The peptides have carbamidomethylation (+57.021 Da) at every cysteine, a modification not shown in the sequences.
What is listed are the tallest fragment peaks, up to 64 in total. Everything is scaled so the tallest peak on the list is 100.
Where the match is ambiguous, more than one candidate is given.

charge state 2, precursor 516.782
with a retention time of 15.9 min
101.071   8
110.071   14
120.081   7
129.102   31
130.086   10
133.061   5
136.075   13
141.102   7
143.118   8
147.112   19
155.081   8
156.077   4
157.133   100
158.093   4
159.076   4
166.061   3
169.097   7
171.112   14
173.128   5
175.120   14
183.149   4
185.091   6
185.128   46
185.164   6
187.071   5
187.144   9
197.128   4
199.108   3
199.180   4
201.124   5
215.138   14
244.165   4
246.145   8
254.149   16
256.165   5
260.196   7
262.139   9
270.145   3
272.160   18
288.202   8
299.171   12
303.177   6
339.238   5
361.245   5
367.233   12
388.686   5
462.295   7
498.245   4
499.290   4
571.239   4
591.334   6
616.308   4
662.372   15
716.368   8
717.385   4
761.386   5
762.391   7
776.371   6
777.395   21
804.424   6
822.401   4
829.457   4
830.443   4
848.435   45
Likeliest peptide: ALADAETTIK
Reliability: 0.99
Modifications: none
Calculated monoisotopic mass: 1031.5499 Da
Share of listed intensity explained: 53%
Bond coverage: 8 of 9
Observed mass: 1031.549 Da
Order not shown by the fragments: A1-L2
Fragment annotation:
101.071   8 [?]
110.071   14 [?]
120.081   7 [?]
129.102   31 [y1-H2O]
130.086   10 [y1-NH3]
133.061   5 [?]
136.075   13 [?]
141.102   7 [?]
143.118   8 [?]
147.112   19 [y1]
155.081   8 [?]
156.077   4 [?]
157.133   100 [a2]
158.093   4 [?]
159.076   4 [internal-AD-CO]
166.061   3 [?]
169.097   7 [?]
171.112   14 [?]
173.128   5 [?]
175.120   14 [?]
183.149   4 [?]
185.091   6 [?]
185.128   46 [b2]
185.164   6 [?]
187.071   5 [internal-AD]
187.144   9 [internal-TI-CO]
197.128   4 [internal-TI-H2O]
199.108   3 [?]
199.180   4 [?]
201.124   5 [?]
215.138   14 [internal-TI]
244.165   4 [?]
246.145   8 [?]
254.149   16 [?]
256.165   5 [b3]
260.196   7 [y2]
262.139   9 [?]
270.145   3 [?]
272.160   18 [?]
288.202   8 [?]
299.171   12 [?]
303.177   6 [?]
339.238   5 [?]
361.245   5 [y3]
367.233   12 [?]
388.686   5 [?]
462.295   7 [y4]
498.245   4 [?]
499.290   4 [?]
571.239   4 [?]
591.334   6 [y5]
616.308   4 [?]
662.372   15 [y6]
716.368   8 [?]
717.385   4 [?]
761.386   5 [?]
762.391   7 [?]
776.371   6 [?]
777.395   21 [y7]
804.424   6 [?]
822.401   4 [?]
829.457   4 [?]
830.443   4 [?]
848.435   45 [y8]

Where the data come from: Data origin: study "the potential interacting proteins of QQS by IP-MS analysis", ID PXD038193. Taxonomy: Arabidopsis thaliana. Recorded for this sample: material: anthers; time: flower stage 12-15; genotype: wild type; extract: anti-FLAG immunoprecipitation. Enzyme used for proteolysis: trypsin. MS instrument: LTQ | fragmentation: HCD.